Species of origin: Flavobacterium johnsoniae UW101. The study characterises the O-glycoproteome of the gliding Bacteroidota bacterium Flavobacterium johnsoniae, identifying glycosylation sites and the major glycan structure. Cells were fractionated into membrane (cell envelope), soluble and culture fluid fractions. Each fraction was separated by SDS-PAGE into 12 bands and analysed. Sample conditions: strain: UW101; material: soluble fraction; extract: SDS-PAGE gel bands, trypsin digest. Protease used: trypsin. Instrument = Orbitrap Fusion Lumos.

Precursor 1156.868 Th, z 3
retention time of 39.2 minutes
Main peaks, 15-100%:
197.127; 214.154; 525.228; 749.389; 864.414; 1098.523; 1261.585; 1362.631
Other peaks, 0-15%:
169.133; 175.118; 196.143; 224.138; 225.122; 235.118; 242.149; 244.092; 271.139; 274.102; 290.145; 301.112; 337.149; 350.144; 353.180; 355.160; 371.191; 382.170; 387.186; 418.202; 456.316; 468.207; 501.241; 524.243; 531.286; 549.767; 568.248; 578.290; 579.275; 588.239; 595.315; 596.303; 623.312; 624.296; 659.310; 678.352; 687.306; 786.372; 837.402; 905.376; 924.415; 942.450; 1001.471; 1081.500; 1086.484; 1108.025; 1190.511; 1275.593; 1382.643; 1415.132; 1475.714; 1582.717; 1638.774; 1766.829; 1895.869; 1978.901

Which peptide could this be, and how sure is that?
* QIENGVVDAYTHVM[+15.9949]EQYLTYPHDAFLQDR: 99%

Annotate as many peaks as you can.
y1 175.12; a2 214.15; b2-H2O 224.14; b2-NH3 225.12; int. PH 235.12; b2 242.15; int. EN 244.09; int. NGV 271.14; y2 290.15; int. ENG 301.11; int. PHD 350.14; b3-H2O 353.18; b3 371.19; y3 418.20; b4-NH3 468.21; y8++ 501.24; b5-H2O 524.24; b5-NH3 525.23; y4 531.29; y9++ 549.77; int. PHDAF 568.25; b6-H2O 623.31; b6-NH3 624.30; y5 678.35; y6 749.39; b8-H2O 837.40; y7 864.41; y8 1001.47; y9-NH3 1081.50; y9 1098.52; y10 1261.59; y11 1362.63; y12 1475.71; y13 1638.77; y14 1766.83; y15 1895.87

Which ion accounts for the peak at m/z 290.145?
m/z 290.145, ion y2, the last 2 residues (DR), charge 1+.

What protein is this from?
Iron-containing alcohol dehydrogenase (Fjoh_0760, A5FLW9), residues 185 to 213.

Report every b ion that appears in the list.
b2 and b3.

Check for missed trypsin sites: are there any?
Zero.